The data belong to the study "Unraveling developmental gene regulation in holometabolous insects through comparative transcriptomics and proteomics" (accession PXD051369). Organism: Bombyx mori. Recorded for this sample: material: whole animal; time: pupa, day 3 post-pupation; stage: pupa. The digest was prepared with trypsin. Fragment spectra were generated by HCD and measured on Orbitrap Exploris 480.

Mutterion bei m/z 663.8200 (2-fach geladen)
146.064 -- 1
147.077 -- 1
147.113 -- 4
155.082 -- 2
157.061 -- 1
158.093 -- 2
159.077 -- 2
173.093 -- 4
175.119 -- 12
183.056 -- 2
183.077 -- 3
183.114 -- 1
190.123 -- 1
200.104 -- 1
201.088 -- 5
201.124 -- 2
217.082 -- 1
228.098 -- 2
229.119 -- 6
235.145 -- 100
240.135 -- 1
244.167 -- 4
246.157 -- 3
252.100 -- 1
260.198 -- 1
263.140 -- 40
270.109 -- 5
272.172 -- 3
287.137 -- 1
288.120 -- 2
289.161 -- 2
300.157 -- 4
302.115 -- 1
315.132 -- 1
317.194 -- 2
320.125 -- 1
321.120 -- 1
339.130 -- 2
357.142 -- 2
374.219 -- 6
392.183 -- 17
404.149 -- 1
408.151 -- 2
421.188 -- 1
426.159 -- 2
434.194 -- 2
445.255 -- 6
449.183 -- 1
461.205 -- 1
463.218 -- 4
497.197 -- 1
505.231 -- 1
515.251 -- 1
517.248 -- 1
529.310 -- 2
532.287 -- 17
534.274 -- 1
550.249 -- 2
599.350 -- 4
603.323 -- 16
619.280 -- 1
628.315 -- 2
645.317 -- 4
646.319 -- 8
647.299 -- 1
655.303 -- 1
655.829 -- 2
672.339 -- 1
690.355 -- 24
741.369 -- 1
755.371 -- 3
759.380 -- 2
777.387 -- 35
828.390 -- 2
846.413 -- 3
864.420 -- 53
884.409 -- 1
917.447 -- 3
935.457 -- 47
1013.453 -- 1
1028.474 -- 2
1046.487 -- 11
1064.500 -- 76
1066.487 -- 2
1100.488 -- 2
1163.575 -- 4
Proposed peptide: YVEASSSASAGAAR
Confidence: very strong
Mods: none
Formula: C54H87N17O22
Monoisotopic mass: 1325.6212 Da
Backbone bonds with an ion: 13 of 13
From protein: TEP1-F (A0A8R2AHK5)
Protein positions: 996-1009
Organism: Bombyx mori
Measured neutral mass: 1325.625 Da
Ion assignments: 158.093 [y1-NH3]; 159.077 [internal-AS]; 173.093 [internal-EA-CO]; 175.119 [y1]; 183.077 [internal-EA-H2O]; 200.104 [internal-AGA]; 201.088 [internal-EA]; 201.124 [internal-VE-CO]; 229.119 [internal-VE]; 235.145 [a2]; 246.157 [y2]; 263.140 [b2]; 270.109 [internal-EAS-H2O]; 287.137 [internal-ASAG]; 288.120 [internal-EAS]; 300.157 [internal-VEA]; 317.194 [y3]; 374.219 [y4]; 392.183 [b3]; 445.255 [y5]; 463.218 [b4]; 532.287 [y6]; 550.249 [b5]; 603.323 [y7]; 619.280 [b6-H2O]; 655.303 [precursor-NH3++]; 672.339 [y8-H2O]; 690.355 [y8]; 759.380 [y9-H2O]; 777.387 [y9]; 846.413 [y10-H2O]; 864.420 [y10]; 917.447 [y11-H2O]; 935.457 [y11]; 1046.487 [y12-H2O]; 1064.500 [y12]; 1163.575 [y13]